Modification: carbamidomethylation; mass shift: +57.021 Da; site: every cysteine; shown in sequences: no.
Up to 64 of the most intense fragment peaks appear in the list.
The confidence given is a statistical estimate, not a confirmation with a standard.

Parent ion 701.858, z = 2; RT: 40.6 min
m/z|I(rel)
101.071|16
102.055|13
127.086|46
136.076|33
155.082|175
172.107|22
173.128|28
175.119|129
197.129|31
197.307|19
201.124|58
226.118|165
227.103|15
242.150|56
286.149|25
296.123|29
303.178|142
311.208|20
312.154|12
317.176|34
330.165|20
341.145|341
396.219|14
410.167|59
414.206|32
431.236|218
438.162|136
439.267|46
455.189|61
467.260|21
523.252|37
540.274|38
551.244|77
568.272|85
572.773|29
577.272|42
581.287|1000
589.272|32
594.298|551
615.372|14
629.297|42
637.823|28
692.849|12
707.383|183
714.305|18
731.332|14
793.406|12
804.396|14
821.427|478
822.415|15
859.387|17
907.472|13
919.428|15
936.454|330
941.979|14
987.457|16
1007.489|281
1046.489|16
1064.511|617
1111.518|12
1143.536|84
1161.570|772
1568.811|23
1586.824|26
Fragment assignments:
a(2)	101.071
int PG-CO	127.086
imm(Y)	136.076
int PG	155.082
y(1)	175.119
int PGA	226.118
b(3)	242.150
y(2)-NH3	286.149
y(2)	303.178
int PGAD	341.145
b(5)	396.219
y(3)-NH3	414.206
y(3)	431.236
a(6)	439.267
int PGADN	455.189
b(6)	467.260
int PGADNL	568.272
y(10)-NH3²⁺	572.773
y(4)-NH3	577.272
y(10)²⁺	581.287
y(4)	594.298
y(11)²⁺	637.823
p-H2O²⁺	692.849
y(5)	707.383
y(6)-NH3	804.396
y(6)	821.427
y(7)-NH3	919.428
y(7)	936.454
y(8)	1007.489
y(9)	1064.511
y(10)	1161.570
Suggested sequence: AGLPGADNLYQQR, probability 99%
Elemental formula: C60H95N19O20
Intensity explained: 85%
Protein: Clathrin heavy chain (SMACR_05963, A0A8S8ZQY1)

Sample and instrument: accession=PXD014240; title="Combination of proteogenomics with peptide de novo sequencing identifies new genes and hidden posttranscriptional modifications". The origin of the sample is Sordaria macrospora. Recorded for this sample: strain: R19027 (wild type); genotype: wild type; genome: PRJNA391581; material: mycelium; time: 7 days; medium: BMM liquid medium; method: trypsin digestion, pH 8. Proteins were cut into peptides with trypsin.